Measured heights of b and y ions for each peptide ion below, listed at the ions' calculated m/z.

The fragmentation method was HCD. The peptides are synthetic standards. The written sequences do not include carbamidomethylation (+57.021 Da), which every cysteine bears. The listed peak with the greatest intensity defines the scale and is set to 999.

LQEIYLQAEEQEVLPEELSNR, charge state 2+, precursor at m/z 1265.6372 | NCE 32
175.119  40 <y1>
242.150  160 <b2>
289.162  20 <y2>
371.193  260 <b3>
376.194  70 <y3>
484.277  90 <b4>
489.278  70 <y4>
618.321  90 <y5>
647.340  80 <b5>
747.363  30 <y6>
760.424  60 <b6>
844.416  999 <y7>
888.483  30 <b7>
957.500  350 <y8>
959.520  40 <b8>
1056.568  110 <y9>
1088.562  20 <b9>
1185.611  110 <y10>
1217.605  20 <b10>
1313.670  90 <y11>
1345.663  10 <b11>
1442.712  110 <y12>
1474.706  30 <b12>
1571.755  120 <y13>
1642.792  170 <y14>
1770.850  90 <y15>
1883.935  70 <y16>

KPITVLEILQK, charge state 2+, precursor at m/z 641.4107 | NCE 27
147.113  380 <y1>
226.155  300 <b2>
275.171  350 <y2>
339.239  340 <b3>
388.255  210 <y3>
391.245  30 <b7++>
440.287  110 <b4>
447.787  50 <b8++>
501.340  260 <y4>
504.329  40 <b9++>
539.355  200 <b5>
568.358  140 <b10++>
577.363  689 <y10++>
630.382  180 <y5>
652.439  110 <b6>
743.466  410 <y6>
781.482  300 <b7>
842.535  200 <y7>
894.566  430 <b8>
943.582  839 <y8>
1007.650  480 <b9>
1056.666  490 <y9>
1135.708  210 <b10>
1153.719  999 <y10>

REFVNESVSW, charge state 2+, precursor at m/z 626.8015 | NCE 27
205.097  679 <y1>
286.151  10 <b2>
292.129  959 <y2>
388.190  30 <b6++>
431.706  40 <b7++>
433.219  30 <b3>
524.757  100 <b9++>
532.288  90 <b4>
646.331  60 <b5>
775.373  150 <b6>
862.405  250 <b7>
961.474  999 <b8>
1048.506  789 <b9>

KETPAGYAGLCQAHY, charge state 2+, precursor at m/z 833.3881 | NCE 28
182.081  40 <y1>
258.145  180 <b2>
319.140  999 <y2>
359.193  569 <b3>
390.177  110 <y3>
460.208  40 <y8++>
518.236  70 <y4>
527.282  50 <b5>
584.304  40 <b6>
654.296  360 <y12++>
674.322  90 <b13++>
678.266  200 <y5>
704.819  310 <y13++>
742.851  450 <b14++>
747.367  110 <b7>
791.350  60 <y6>
818.404  80 <b8>
848.372  300 <y7>
875.426  50 <b9>
919.409  290 <y8>
988.510  70 <b10>
1082.472  90 <y9>
1139.494  220 <y10>
1148.541  50 <b11>
1210.531  90 <y11>
1307.584  480 <y12>
1347.636  150 <b13>
1408.631  100 <y13>

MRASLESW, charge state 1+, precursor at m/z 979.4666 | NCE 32
205.097  100 <y1>
288.149  320 <b2>
292.129  210 <y2>
359.186  140 <b3>
446.218  110 <b4>
559.302  130 <b5>
688.345  999 <b6>
775.377  340 <b7>

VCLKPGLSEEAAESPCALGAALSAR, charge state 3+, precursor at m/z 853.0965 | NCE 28
175.119  70 <y1>
246.156  30 <y2>
260.106  230 <b2>
333.188  130 <y3>
373.190  140 <b3>
446.272  70 <y4>
492.763  40 <b9++>
517.309  160 <y5>
543.790  689 <y11++>
557.284  230 <b10++>
587.306  140 <y12++>
588.346  130 <y6>
592.803  180 <b11++>
628.321  80 <b12++>
645.368  799 <y7>
692.842  40 <b13++>
736.359  40 <b14++>
758.452  330 <y8>
768.444  80 <b7>
784.885  20 <b15++>
829.489  260 <y9>
855.476  60 <b8>
956.961  20 <b18++>
984.518  60 <b9>
989.520  180 <y10>
1029.002  20 <y21++>
1056.509  30 <b21++>
1086.572  999 <y11>
1093.050  20 <y22++>
1113.561  90 <b10>
1156.567  30 <b23++>
1173.604  350 <y12>
1184.598  110 <b11>
1255.635  90 <b12>
1302.647  140 <y13>
1373.684  60 <y14>
1384.678  120 <b13>
1444.721  20 <y15>
1471.710  150 <b14>

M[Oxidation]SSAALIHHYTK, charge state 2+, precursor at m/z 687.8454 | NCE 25
147.113  210 <y1>
235.075  639 <b2>
248.160  350 <y2>
322.107  120 <b3>
393.144  160 <b4>
411.224  390 <y3>
464.181  240 <b5>
482.737  30 <b9++>
527.296  90 <y9++>
548.283  579 <y4>
564.269  70 <b10++>
570.812  270 <y10++>
577.265  300 <b6>
614.328  70 <y11++>
614.793  380 <b11++>
685.342  999 <y5>
690.349  210 <b7>
798.426  669 <y6>
827.408  330 <b8>
911.510  539 <y7>
964.467  210 <b9>
982.547  629 <y8>
1053.584  470 <y9>
1127.530  250 <b10>
1140.616  420 <y10>
1227.648  90 <y11>

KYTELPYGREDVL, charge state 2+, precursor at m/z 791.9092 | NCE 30
292.166  140 <b2>
393.213  40 <b3>
474.743  20 <y8++>
522.256  60 <b4>
619.314  20 <b10++>
635.340  190 <b5>
676.828  160 <b11++>
688.362  40 <y6>
726.362  80 <b12++>
851.426  40 <y7>
948.479  999 <y8>
1061.563  190 <y9>
1190.605  80 <y10>
1291.653  200 <y11>
1454.716  60 <y12>

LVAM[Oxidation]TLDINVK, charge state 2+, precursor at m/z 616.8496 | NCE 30
147.113  270 <y1>
213.160  819 <b2>
246.181  70 <y2>
284.197  260 <b3>
351.213  30 <y6++>
360.224  210 <y3>
431.232  70 <b4>
473.308  280 <y4>
475.255  140 <y8++>
510.773  220 <y9++>
532.280  20 <b5>
560.308  100 <y10++>
588.335  340 <y5>
701.419  340 <y6>
760.391  50 <b7>
802.467  959 <y7>
949.502  300 <y8>
1020.539  999 <y9>
1119.608  90 <y10>

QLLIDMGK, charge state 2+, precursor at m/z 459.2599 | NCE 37
147.113  350 <y1>
204.134  969 <y2>
242.150  90 <b2>
335.175  999 <y3>
355.234  30 <b3>
450.202  709 <y4>
563.286  480 <y5>
676.370  320 <y6>
771.407  30 <b7>
789.454  20 <y7>

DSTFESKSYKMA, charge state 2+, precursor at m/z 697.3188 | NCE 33
203.066  450 <b2>
221.095  999 <y2>
304.114  333 <b3>
349.190  490 <y3>
407.710  39 <y7++>
451.182  137 <b4>
472.231  39 <y8++>
512.254  118 <y4>
545.766  235 <y9++>
580.225  157 <b5>
587.275  137 <b10++>
596.289  196 <y10++>
599.286  196 <y5>
639.805  78 <y11++>
652.795  215 <b11++>
667.257  59 <b6>
727.381  176 <y6>
795.352  39 <b7>
814.413  411 <y7>
882.384  196 <b8>
943.455  372 <y8>
1045.447  118 <b9>
1090.524  274 <y9>
1173.542  98 <b10>
1191.571  59 <y10>

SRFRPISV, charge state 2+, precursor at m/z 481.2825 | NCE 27
118.086  280 <y1>
205.118  999 <y2>
244.140  220 <b2>
274.159  190 <b4++>
379.227  210 <b6++>
391.209  40 <b3>
415.255  320 <y4>
422.743  390 <b7++>
437.767  100 <y7++>
547.310  270 <b4>
571.356  100 <y5>
718.425  669 <y6>

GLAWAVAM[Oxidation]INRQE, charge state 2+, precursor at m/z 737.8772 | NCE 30
148.060  150 <y1>
171.113  310 <b2>
242.150  490 <b3>
276.119  50 <y2>
428.229  290 <b4>
432.220  210 <y3>
488.748  30 <y8++>
499.266  400 <b5>
546.263  370 <y4>
598.335  170 <b6>
617.306  110 <y10++>
659.347  290 <y5>
669.372  60 <b7>
806.383  380 <y6>
816.407  70 <b8>
877.420  999 <y7>
929.491  40 <b9>
976.488  749 <y8>
1047.525  769 <y9>
1199.635  80 <b11>
1233.604  170 <y10>
1304.642  50 <y11>

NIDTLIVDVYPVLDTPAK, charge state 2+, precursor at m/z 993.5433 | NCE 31
147.113  30 <y1>
218.150  50 <y2>
228.134  709 <b2>
315.203  440 <y3>
343.161  300 <b3>
416.250  559 <y4>
444.209  589 <b4>
531.277  160 <y5>
557.293  460 <b5>
644.361  280 <y6>
670.377  220 <b6>
769.445  40 <b7>
822.466  90 <y15++>
840.483  999 <y8>
884.472  40 <b8>
1003.546  719 <y9>
1102.614  310 <y10>
1217.641  749 <y11>
1316.710  979 <y12>
1429.794  539 <y13>
1542.878  110 <y14>
1643.925  40 <y15>
1758.952  80 <y16>